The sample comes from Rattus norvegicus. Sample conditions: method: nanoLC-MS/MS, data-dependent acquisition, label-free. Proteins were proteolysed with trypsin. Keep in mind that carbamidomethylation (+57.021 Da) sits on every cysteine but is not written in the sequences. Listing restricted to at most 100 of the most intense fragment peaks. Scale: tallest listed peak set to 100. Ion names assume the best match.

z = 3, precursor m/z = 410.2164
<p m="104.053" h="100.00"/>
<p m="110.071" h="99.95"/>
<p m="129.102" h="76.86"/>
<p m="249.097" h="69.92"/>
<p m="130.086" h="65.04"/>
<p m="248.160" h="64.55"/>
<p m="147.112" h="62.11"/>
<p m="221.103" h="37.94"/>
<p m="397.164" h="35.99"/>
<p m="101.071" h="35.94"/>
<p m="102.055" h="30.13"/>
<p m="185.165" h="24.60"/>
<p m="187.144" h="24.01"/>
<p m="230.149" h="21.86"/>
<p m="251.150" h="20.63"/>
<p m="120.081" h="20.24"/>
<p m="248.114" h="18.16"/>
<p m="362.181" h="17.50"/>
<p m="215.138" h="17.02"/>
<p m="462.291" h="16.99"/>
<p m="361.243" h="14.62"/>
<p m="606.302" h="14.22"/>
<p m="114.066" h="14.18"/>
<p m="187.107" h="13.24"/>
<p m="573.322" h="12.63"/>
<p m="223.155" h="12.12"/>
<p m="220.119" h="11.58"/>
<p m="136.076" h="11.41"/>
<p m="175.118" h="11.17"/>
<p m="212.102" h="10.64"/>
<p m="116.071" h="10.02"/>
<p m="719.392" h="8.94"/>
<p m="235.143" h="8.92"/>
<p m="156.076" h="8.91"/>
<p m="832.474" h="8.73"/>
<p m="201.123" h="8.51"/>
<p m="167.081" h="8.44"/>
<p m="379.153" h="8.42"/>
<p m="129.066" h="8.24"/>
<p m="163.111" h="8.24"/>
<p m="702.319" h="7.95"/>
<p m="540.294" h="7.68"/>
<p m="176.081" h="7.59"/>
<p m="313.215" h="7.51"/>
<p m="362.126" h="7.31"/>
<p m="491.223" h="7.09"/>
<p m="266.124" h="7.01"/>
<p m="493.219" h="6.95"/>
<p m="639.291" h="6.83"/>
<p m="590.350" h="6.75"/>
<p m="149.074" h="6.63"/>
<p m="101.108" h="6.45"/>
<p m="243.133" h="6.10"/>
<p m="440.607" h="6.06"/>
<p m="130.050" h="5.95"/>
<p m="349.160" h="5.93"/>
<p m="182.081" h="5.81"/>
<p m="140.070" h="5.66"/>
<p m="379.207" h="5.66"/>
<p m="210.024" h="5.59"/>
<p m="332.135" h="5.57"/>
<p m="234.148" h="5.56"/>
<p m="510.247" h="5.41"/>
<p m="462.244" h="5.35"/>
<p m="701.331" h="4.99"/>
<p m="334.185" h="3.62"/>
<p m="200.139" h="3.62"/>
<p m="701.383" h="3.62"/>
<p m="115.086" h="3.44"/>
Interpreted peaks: 147.11 is y1 | 248.16 is y2 | 361.24 is y3 | 462.29 is y4 | 590.35 is y5 | 719.39 is y6 | 832.47 is y7 | 397.16 is b3 | 510.25 is b4 | 639.29 is b5 | 129.10 is y1-H2O | 130.09 is y1-NH3 | 230.15 is y2-H2O | 116.07 is y2-NH3²⁺ | 573.32 is y5-NH3 | 701.38 is y6-H2O | 540.29 is y9-H2O²⁺ | 379.15 is b3-H2O | 493.22 is b4-NH3 | 187.14 is internal-TL-CO | 215.14 is internal-TL | 223.16 is internal-HL-CO | 243.13 is internal-LE | 251.15 is internal-HL | 266.12 is internal-QH | 379.21 is internal-QHL | 101.07 is immonium Q | 101.11 is immonium K | 102.06 is immonium E | 104.05 is immonium M | 110.07 is immonium H
Candidates:
  MQHLEQTLTK (prob. 0.99)
Molecular formula: C52H89N15O17S; Calculated monoisotopic mass: 1227.6282 Da; Precursor mass error: -0.6 ppm; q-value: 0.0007